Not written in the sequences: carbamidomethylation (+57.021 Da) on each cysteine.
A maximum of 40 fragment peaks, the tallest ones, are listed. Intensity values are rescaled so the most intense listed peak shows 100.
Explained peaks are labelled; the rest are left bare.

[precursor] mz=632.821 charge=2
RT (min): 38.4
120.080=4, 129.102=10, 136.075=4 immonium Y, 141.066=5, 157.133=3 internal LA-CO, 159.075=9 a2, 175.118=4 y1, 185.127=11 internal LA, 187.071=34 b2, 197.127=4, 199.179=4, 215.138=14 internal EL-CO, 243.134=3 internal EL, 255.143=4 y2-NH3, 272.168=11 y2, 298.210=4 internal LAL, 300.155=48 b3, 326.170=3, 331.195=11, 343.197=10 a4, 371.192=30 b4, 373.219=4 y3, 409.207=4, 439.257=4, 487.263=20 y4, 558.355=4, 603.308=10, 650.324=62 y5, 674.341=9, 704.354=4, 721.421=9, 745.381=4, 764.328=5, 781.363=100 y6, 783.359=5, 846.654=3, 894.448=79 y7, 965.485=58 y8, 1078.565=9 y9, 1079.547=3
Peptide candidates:
1. GELALMYNTPR - 99%
Chemical formula: C55H89N15O17S | Calculated mass: 1263.6282 Da | Residues whose order the peaks leave open: G1-E2

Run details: Sample: Homo sapiens. Fragmentation used: HCD.